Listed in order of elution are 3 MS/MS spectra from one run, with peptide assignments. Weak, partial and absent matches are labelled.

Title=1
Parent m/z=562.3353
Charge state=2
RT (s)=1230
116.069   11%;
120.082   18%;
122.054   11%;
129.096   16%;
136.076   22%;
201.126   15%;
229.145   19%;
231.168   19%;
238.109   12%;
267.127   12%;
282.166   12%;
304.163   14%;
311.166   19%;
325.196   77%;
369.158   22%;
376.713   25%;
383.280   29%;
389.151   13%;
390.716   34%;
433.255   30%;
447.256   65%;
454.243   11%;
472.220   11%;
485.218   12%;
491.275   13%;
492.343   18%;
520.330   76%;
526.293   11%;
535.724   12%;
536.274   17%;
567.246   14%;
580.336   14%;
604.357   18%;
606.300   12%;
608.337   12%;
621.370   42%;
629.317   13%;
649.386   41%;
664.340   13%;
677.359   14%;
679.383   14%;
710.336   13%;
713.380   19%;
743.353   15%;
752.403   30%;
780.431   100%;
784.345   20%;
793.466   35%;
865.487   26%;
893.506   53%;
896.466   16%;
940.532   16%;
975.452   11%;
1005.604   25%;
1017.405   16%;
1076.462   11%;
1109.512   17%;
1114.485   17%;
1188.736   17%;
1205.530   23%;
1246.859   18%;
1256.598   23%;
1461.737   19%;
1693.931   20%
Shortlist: {"RLLHEMILV": "85%"}
PTMs: none; Calculated mass: 1122.6583 Da; Error: -2.0 ppm; Residues the ladder does not order: R1-L3, L8-V9
Identified fragments: 231.17 is y2, 383.28 is b3, 520.33 is b4, 649.39 is b5, 325.20 is b5^2, 780.43 is b6, 390.72 is b6^2, 893.51 is b7, 447.26 is b7^2, 492.34 is a4

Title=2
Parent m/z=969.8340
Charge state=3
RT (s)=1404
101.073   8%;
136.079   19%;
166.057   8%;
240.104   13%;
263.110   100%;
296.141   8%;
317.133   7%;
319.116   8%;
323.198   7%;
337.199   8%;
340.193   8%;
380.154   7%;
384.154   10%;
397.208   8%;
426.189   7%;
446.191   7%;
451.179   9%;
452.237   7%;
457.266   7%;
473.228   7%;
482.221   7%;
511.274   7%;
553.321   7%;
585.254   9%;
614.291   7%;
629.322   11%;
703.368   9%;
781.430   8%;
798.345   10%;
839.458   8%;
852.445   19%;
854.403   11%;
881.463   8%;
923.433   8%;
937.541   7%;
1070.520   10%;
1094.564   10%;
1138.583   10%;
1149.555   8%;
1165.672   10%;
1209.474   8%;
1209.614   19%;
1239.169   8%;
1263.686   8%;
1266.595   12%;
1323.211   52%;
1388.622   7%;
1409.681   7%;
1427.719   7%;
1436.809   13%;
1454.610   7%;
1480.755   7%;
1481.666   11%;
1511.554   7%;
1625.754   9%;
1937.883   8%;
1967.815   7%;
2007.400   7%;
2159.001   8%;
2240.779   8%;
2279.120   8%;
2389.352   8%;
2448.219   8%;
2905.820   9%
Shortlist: no confident match

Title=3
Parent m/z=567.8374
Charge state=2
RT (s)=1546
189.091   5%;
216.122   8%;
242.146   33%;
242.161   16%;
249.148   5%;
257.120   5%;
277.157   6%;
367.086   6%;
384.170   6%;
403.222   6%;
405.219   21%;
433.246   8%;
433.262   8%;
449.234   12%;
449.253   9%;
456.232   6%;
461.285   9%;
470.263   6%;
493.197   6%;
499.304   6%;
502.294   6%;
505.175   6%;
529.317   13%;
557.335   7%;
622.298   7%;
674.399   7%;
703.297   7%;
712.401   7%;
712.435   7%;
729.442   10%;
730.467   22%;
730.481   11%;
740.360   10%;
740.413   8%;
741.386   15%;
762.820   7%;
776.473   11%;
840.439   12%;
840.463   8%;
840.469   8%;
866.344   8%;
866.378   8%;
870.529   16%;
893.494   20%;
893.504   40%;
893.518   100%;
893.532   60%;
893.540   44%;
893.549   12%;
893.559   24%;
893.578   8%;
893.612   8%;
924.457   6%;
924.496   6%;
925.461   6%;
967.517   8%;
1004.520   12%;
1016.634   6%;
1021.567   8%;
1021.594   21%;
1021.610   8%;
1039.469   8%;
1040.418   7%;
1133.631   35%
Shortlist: {"IQYIRPVFV": "85%"}
PTMs: none; Calculated mass: 1133.6597 Da; Error: +0.5 ppm; Residues the ladder does not order: I4-R5, P6-V7, F8-V9
Identified fragments: 461.29 is y4, 730.47 is y6, 893.52 is y7, 1021.59 is y8, 242.15 is b2, 405.22 is b3, 674.40 is b5, 870.53 is b7, 433.26 is YIR internal

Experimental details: The sample was sourced from Homo sapiens. HLA-DQ affinity purification with SPVL3 antibody from cell pellets, acid elution, offline C18 RP-HPLC fractionation at pH 2 (2-min fractions), with iRT peptides added; nanoLC C18 gradient, TripleTOF 5600, positive mode IDA with CID. Sample conditions: run type: fraction series; strain: IHW09093; material: HLA-homozygous B lymphoblastoid cells; medium: RPMI with 15% fetal bovine serum and sodium pyruvate; extract: HLA-DQ-bound peptides (SPVL3 antibody affinity eluate); fraction: RP-HPLC fraction 23. Enzyme: none (no digestion step). Which instrument? TripleTOF 5600.